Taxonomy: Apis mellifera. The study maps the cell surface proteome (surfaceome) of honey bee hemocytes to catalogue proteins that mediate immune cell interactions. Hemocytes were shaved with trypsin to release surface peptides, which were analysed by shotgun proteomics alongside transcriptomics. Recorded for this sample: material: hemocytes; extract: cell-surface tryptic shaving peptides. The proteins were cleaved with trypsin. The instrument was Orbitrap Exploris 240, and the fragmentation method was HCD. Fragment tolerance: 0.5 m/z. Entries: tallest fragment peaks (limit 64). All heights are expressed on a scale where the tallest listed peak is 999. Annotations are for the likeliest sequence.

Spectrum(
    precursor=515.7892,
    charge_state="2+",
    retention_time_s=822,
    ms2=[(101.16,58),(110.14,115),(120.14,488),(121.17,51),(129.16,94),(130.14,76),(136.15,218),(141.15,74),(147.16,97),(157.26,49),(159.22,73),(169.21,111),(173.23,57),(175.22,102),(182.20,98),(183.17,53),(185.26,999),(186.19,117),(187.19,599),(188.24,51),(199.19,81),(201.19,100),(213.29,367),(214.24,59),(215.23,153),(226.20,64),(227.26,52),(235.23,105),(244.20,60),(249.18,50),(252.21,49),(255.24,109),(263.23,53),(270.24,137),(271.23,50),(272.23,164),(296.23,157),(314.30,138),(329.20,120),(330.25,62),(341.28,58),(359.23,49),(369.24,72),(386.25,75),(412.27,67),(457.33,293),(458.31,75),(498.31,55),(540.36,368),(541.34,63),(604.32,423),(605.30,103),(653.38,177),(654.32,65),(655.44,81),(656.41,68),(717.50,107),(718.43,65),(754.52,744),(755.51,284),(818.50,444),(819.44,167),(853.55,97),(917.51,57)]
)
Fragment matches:
175.22 y1
272.23 y2
386.25 y3
457.33 y4
604.32 y5
717.50 y6
359.23 y6^2
818.50 y7
917.51 y8
213.29 b2
314.30 b3
157.26 y1-18
255.24 y2-17
369.24 y3-17
296.23 b3-18
185.26 a2
458.31 y4+i
605.30 y5+i
718.43 y6+i
819.44 y7+i
Best candidate: IVTIM(ox)ANPR (0.99)
Modified residues: oxidation on M5 | Monoisotopic mass: 1029.5641 Da | Precursor mass error: -0.2 ppm | Share of listed intensity explained: 41% | Bond coverage: 8 of 8 | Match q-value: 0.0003 | Taxon: Apis mellifera | Order not shown by the fragments: none